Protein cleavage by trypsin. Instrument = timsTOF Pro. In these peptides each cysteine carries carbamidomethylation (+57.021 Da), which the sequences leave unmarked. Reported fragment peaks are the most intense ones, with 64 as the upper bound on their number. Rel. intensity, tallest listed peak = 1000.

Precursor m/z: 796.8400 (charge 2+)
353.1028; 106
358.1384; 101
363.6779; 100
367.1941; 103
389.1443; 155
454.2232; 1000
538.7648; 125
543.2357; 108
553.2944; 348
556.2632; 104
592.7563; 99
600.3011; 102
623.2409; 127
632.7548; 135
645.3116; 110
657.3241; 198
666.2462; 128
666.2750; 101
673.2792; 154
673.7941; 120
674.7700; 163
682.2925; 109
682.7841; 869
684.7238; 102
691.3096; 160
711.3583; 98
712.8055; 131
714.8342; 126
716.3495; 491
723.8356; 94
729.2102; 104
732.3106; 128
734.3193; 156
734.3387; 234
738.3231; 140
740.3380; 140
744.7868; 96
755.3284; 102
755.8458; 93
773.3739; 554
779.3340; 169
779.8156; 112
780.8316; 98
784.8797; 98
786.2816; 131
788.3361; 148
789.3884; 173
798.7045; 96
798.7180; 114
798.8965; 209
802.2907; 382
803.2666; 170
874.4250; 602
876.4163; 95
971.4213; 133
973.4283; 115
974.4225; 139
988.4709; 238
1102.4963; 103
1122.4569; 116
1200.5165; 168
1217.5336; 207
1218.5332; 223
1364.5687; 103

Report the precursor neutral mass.
The m/z less the proton mass (1.00728), all multiplied by 2, is 1591.665 Da.

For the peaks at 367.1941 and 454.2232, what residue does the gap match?
Between the peaks lies a gap of 87.0291, matching serine (S), for which the residue mass is 87.0320.

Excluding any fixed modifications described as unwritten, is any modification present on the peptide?
The answer is yes: oxidation on M3.

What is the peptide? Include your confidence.
EVM(+15.99)NDNTGYVSGYK - 0.99

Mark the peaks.
358.14 is b3-H2O; 367.19 is y3; 454.22 is y4; 543.24 is y10-H2O++; 553.29 is y5; 682.78 is y12++; 716.35 is y6; 732.31 is y13++; 773.37 is y7; 788.34 is parent-NH3++; 802.29 is b7-H2O; 803.27 is b7-NH3; 874.43 is y8; 988.47 is y9; 1200.52 is y11-NH3; 1217.53 is y11; 1218.53 is y11 iso1; 1364.57 is y12

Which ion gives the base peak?
The peak at m/z 454.2232 belongs to y4, i.e. the last 4 residues (SGYK), charge 1+.

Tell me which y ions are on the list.
y3, y4, y5, y6, y7, y8, y9, y11, y12 and y13.

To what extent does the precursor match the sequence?
The mass error is -10.7 ppm, as the calculated m/z is 796.8485.

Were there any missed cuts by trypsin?
None.